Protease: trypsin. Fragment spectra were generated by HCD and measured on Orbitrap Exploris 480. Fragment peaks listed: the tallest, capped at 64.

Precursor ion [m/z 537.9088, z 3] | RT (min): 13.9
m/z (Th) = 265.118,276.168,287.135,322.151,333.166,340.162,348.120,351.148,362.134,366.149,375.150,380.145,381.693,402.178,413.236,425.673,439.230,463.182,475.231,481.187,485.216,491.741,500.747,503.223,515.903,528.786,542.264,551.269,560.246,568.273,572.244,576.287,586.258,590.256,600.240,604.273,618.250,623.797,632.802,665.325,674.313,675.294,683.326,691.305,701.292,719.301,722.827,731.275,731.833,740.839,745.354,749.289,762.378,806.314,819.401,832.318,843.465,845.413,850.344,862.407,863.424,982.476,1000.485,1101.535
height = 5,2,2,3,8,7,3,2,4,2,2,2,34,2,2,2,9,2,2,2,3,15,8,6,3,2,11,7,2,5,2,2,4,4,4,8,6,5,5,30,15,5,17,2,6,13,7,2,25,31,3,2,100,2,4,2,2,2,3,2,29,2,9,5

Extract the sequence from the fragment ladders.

Since the precursor at m/z 537.9088 has charge 3+, its neutral mass is 1610.705 Da.

y ladder (C-terminus first), start = water + proton (19.018):
y2 276.168: +257.150 = a gap that may be E + K, or R + T (this step gives no order)
y3 439.230: +163.062 = Y
y4 568.273: +129.043 = E
y5 665.325: +97.052 = P
y6 762.378: +97.053 = P
y7 863.424: +101.046 = T
y8 1000.485: +137.061 = H
y9 1101.535: +101.050 = T
From the end of the y ladder to the whole peptide (MH+): 510.18 = a stretch of undetermined residues

b ladder, starting at 1.007 for a proton, read from the N-terminus:
b? 348.120: +347.113 = a stretch of undetermined residues
b? 749.289: +401.169 = a stretch of undetermined residues
b? 850.344: +101.055 = T

Between the cleavages of b 348.120 and y 1101.535, by the precursor mass: 163.06 = Y

Result: [gap 347.113]YTHTPPEY[gap 257.150], incomplete where a mass is shown.

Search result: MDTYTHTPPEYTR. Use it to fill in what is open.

MDT accounts for the 347.113 gap (calc. 347.115).
TR accounts for the 257.150 gap (calc. 257.149).
The whole peptide comes to 1610.704 Da, against 1610.705 measured.

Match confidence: 0.99
Explained peaks: 276.17 -> y2, 439.23 -> y3, 568.27 -> y4, 665.33 -> y5, 333.17 -> y5++, 762.38 -> y6, 381.69 -> y6++, 863.42 -> y7, 1000.49 -> y8, 500.75 -> y8++, 1101.54 -> y9, 551.27 -> y9++, 632.80 -> y10++, 683.33 -> y11++, 740.84 -> y12++, 348.12 -> b3, 749.29 -> b6, 375.15 -> b6++, 850.34 -> b7, 425.67 -> b7++, 719.30 -> b12++, 745.35 -> y6-NH3, 845.41 -> y7-H2O, 982.48 -> y8-H2O, 491.74 -> y8-H2O++, 542.26 -> y9-H2O++, 623.80 -> y10-H2O++, 674.31 -> y11-H2O++, 731.83 -> y12-H2O++, 731.28 -> b6-H2O, 366.15 -> b6-H2O++, 265.12 -> int. TY, 322.15 -> int. THT-H2O, 340.16 -> int. THT, 362.13 -> int. DTY-H2O, 380.15 -> int. DTY, 402.18 -> int. YTH, 503.22 -> int. TYTH